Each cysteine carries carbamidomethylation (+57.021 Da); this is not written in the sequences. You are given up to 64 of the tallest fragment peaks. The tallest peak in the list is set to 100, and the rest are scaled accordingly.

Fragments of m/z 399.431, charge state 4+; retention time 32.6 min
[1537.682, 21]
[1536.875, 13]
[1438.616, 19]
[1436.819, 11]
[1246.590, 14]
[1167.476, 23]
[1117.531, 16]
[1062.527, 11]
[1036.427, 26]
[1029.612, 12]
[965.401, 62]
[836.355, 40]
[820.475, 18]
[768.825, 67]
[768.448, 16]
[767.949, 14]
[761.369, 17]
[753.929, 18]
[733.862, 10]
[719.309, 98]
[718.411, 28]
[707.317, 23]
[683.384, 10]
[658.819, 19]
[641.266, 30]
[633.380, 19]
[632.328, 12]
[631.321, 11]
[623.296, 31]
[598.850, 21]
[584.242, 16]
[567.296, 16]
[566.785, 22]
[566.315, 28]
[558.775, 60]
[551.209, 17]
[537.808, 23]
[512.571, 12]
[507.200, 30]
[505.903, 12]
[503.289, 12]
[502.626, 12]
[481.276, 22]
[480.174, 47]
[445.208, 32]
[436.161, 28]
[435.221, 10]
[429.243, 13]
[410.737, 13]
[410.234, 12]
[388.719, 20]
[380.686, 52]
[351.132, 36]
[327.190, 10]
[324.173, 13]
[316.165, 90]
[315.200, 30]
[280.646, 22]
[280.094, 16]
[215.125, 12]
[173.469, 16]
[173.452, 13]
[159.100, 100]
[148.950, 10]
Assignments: z1 +R at 159.10, z2 +R at 315.20, z3 +N at 429.24, z3²⁺ at 215.13, z4²⁺ +M at 280.65, z5 +A at 631.32, z5²⁺ at 316.17, z6²⁺ +E at 380.69, z7²⁺ +E at 445.21, z9²⁺ +AR at 558.78, z10²⁺ +E at 623.30, z11²⁺ +A at 658.82, c2 +DM[Oxidation] at 280.09, c3 +A at 351.13, c4 +E at 480.17, c5 +A at 551.21, c6 +R at 707.32, c7 +E at 836.36, c8 +E at 965.40, c9 +A at 1036.43, c10 +M at 1167.48, c10²⁺ at 584.24, c11²⁺ +N at 641.27, c12²⁺ +R at 719.31, z5+H at 632.33, z6+H at 761.37, z10+H at 1246.59
Likeliest peptide: DM[Oxidation]AEAREEAMNRR
Est. probability: 0.99
Mods: oxidation on M2
Calculated monoisotopic mass: 1593.6988 Da
Share of listed intensity explained: 59%
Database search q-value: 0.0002
Source protein: 26S proteasome non-ATPase regulatory subunit 9 (Psmd9, Q9CR00)
Species: Mus musculus
Precursor neutral mass: 1593.695 Da
Order not shown by the fragments: D1-M2

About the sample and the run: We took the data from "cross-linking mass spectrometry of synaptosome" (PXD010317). Material from Mus musculus was analysed. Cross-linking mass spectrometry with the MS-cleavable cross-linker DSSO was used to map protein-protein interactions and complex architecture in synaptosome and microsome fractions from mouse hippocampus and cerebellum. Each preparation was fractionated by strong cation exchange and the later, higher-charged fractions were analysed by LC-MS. Experimental condition: run type: fraction series; strain: C57BL/6; material: hippocampus; extract: synaptosome fraction; treatment: DSSO cross-linking; fraction: SCX fraction 19. Digestion enzyme: trypsin. The fragmentation method was ETD, and the measurements were made on LTQ Orbitrap Elite.